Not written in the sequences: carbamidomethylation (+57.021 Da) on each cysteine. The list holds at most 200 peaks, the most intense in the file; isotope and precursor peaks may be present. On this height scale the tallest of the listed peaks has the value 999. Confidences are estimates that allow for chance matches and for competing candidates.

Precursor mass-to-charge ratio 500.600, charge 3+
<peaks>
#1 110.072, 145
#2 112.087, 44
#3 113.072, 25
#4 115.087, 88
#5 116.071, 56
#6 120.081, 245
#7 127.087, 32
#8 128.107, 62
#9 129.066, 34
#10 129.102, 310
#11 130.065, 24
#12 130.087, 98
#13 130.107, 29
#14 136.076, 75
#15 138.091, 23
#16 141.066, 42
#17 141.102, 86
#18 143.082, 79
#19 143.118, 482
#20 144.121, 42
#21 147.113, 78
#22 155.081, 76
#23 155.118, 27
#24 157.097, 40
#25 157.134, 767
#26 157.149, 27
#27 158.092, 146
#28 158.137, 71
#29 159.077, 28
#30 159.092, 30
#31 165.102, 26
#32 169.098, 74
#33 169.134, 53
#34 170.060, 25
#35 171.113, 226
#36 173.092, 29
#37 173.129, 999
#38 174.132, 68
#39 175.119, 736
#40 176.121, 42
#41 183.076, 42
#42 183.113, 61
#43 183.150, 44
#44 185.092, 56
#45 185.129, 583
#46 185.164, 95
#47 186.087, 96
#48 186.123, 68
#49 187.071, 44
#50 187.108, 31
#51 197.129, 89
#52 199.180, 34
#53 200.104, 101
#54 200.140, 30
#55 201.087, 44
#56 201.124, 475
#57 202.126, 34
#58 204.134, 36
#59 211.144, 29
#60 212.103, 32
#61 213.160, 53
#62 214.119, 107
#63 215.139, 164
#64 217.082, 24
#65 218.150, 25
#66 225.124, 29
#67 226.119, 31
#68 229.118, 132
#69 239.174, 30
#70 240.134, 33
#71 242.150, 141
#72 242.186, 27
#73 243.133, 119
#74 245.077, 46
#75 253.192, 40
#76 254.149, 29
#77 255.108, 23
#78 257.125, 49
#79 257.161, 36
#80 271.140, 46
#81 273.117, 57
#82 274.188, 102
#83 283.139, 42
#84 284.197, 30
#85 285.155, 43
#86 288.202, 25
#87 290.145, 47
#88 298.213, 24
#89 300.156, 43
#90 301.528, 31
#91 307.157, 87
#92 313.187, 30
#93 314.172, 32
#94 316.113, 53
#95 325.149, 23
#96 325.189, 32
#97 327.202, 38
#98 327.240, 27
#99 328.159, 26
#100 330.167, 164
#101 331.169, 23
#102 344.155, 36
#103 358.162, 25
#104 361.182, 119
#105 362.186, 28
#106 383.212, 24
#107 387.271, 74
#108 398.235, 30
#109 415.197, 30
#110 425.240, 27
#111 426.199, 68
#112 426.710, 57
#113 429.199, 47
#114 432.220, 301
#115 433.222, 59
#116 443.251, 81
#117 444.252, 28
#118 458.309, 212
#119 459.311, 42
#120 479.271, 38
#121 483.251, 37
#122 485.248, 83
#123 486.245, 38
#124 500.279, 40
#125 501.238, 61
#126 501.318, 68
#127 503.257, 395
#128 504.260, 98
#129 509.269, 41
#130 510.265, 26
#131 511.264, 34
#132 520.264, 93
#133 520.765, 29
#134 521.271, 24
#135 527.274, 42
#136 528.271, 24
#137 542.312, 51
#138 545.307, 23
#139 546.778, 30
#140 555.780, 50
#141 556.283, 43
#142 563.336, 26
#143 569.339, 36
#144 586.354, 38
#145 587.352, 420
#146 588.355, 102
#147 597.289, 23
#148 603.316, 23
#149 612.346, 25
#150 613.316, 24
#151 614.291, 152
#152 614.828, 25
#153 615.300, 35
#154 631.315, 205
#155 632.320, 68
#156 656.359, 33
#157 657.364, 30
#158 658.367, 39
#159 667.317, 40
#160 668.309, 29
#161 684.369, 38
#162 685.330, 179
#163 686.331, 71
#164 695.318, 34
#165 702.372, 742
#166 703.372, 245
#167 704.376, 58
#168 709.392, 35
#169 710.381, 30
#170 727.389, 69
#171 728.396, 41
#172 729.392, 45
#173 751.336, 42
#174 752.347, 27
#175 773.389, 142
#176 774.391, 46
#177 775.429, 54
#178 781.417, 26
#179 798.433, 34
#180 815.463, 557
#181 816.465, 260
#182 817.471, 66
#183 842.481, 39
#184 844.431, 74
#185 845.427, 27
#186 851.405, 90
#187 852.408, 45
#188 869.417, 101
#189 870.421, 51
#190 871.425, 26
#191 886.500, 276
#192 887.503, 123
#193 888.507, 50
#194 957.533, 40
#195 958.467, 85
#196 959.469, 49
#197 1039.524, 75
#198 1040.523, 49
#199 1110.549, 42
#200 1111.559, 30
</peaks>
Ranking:
  SIELVNAAAQAAADR	99%
Chemical formula: C62H106N20O23; Explained intensity: 35%; Cleavages seen: 13 of 14; Protein: Ribosomal silencing factor RsfS (rsfS, A0ABY6IHI9); Organism: Streptomyces peucetius
Peak identities: 173.129: a2; 175.119: y1; 201.124: b2; 503.257: y5; 432.220: y4; 631.315: y6; 685.330: y7-NH3; 330.167: b3; 614.291: y6-NH3; 158.092: y1-NH3; 773.389: y8; 361.182: y3; 214.119: int. AAA; 504.260: y5 isotope; 520.264: y11-H2O^2; 307.157: y6-H2O^2; 958.467: y10; 485.248: y5-H2O; 443.251: b4; 1039.524: y11-H2O; 844.431: y9; 686.331: y7-NH3 isotope; 727.389: b7; 174.132: a2 isotope; 632.320: y6 isotope; 183.113: b2-H2O; 433.222: y4 isotope; 273.117: y2-NH3; 542.312: b5; 257.125: int. NAA; 959.469: y10 isotope; 1040.523: y11-H2O isotope; 290.145: y2; 774.391: y8 isotope; 271.140: int. AAQ; 112.087: imm(R-NH3); 285.155: int. VNA; 176.121: y1 isotope; 728.396: b7 isotope; 327.202: int. LVN; 344.155: y3-NH3; 709.392: b7-H2O; 615.300: y6-NH3 isotope; 798.433: b8; 202.126: b2 isotope; 656.359: b6; 710.381: b7-NH3; 415.197: y4-NH3; 520.765: y11-H2O^2 isotope; 362.186: y3 isotope; 444.252: b4 isotope; 845.427: y9 isotope; 425.240: b4-H2O; 328.159: int. NAAA; 781.417: b8-NH3; 521.271: y11-H2O^2 2nd isotope; 331.169: b3 isotope
Probably mixed in: LALDEALVR, 2+, precursor 500.30. Ions: 185.129: b2; 274.188: y2; 298.213: b3; 387.271: y3; 458.309: y4; 587.352: y5; 613.316: b6; 815.463: y7; 886.500: y8

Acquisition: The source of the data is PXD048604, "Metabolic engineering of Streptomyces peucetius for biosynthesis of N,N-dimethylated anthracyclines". Sample species: Streptomyces peucetius subsp. caesius. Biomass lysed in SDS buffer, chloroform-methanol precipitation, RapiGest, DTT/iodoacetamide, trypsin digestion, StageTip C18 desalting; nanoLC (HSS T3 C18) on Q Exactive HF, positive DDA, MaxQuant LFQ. Protease used: trypsin. Acquisition details: instrument Q Exactive HF, fragmentation HCD.